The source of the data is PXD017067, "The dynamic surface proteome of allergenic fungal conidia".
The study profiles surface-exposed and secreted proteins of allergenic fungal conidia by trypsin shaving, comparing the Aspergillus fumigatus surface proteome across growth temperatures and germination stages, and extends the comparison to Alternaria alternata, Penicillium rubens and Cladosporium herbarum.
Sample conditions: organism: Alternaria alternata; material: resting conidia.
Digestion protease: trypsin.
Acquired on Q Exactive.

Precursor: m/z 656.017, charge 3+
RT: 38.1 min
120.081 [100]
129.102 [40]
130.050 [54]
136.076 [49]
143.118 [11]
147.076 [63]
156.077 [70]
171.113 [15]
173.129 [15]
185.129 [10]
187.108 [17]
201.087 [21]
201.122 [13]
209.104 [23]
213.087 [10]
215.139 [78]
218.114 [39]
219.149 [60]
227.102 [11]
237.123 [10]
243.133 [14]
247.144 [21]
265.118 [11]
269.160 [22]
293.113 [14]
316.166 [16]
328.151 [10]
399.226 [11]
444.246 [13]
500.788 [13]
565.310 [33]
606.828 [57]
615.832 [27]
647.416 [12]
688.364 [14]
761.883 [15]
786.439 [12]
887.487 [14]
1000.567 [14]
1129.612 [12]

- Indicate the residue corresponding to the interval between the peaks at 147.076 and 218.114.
  Observed difference: 71.038. Matching residue: alanine (A). Residue mass: 71.037.

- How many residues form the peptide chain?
  Its length is 18 residues.

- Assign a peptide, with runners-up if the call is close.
    AHGPRAPVTIETYELLAQ - almost certain

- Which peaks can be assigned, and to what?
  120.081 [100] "?"
129.102 [40] "?"
130.050 [54] "y1-17"
136.076 [49] "immonium Y"
143.118 [11] "?"
147.076 [63] "y1"
156.077 [70] "?"
171.113 [15] "?"
173.129 [15] "int VT-28"
185.129 [10] "int LA"
187.108 [17] "?"
201.087 [21] "y2-17"
201.122 [13] "int VT"
209.104 [23] "b2"
213.087 [10] "?"
215.139 [78] "int TI"
218.114 [39] "y2"
219.149 [60] "?"
227.102 [11] "?"
237.123 [10] "int TY-28"
243.133 [14] "int IE"
247.144 [21] "?"
265.118 [11] "int TY"
269.160 [22] "?"
293.113 [14] "int YE"
316.166 [16] "?"
328.151 [10] "?"
399.226 [11] "?"
444.246 [13] "b9^2+"
500.788 [13] "b10^2+"
565.310 [33] "b11^2+"
606.828 [57] "b12-18^2+"
615.832 [27] "b12^2+"
647.416 [12] "?"
688.364 [14] "b13-18^2+"
761.883 [15] "b14^2+"
786.439 [12] "b8"
887.487 [14] "b9"
1000.567 [14] "b10"
1129.612 [12] "b11"

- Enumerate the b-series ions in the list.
  b2, b8, b9, b10, b11, b12 and b14.

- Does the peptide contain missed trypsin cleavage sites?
  Number missed: 1, directly after R5.